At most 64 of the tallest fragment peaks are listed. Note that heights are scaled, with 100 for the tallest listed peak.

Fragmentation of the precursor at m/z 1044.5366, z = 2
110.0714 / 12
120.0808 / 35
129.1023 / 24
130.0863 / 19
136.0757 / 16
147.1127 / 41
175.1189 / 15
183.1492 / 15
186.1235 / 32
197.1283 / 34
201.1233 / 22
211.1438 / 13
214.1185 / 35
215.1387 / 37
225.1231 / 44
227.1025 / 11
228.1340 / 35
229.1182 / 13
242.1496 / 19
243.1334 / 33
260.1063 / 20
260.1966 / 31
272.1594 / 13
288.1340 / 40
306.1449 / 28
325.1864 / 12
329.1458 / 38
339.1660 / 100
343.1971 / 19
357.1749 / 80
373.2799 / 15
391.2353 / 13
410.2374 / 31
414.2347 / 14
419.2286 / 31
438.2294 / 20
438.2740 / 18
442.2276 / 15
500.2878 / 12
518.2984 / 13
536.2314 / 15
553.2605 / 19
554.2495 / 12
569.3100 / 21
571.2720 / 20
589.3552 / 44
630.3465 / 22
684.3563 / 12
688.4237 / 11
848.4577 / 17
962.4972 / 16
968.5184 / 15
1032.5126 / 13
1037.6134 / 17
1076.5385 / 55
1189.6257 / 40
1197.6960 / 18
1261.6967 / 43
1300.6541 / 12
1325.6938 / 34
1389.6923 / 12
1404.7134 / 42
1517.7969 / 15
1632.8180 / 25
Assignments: y1 147.11, y2 260.20, y3 373.28, y5 589.36, y6 688.42, y7 848.46, y8 962.50, y9 1076.54, y10 1189.63, y12 1404.71, y13 1517.80, y14 1632.82, b2 243.13, b3 357.17, b5 571.27, b6 684.36, y1-H2O 129.10, y1-NH3 130.09, y11-NH3 1300.65, b2-H2O 225.12, b3-H2O 339.17, b4-H2O 438.23, b5-H2O 553.26, b5-NH3 554.25, a2 215.14, int. NV-CO 186.12, int. LS 201.12, int. NV 214.12, int. LN 228.13, int. DL 229.12, int. QI 242.15, int. C[Carbamidomethyl]V 260.11, int. NVD 329.15, int. LNVD 442.23
Best hit: ELNVDLSQINNC[Carbamidomethyl]VSEIIK
Estimated confidence: firm
Explained intensity: 63%; Cleavages seen: 14 of 17; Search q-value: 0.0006; Observed mass: 2087.059 Da; Order not shown by the fragments: E1-L2, S7-Q8, S14-E15

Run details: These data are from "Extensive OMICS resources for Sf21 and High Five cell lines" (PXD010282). Species listed for the study: Spodoptera frugiperda and Trichoplusia ni. Recorded for this sample: strain: Sf21; material: cells; extract: tryptic peptides, high pH reversed-phase prefractionated; method: MaxQuant Andromeda peak list, HCD FTMS. The protease used was trypsin. These are deconvoluted peaks, so an ion of higher charge, the precursor included, can appear at its 1+ m/z.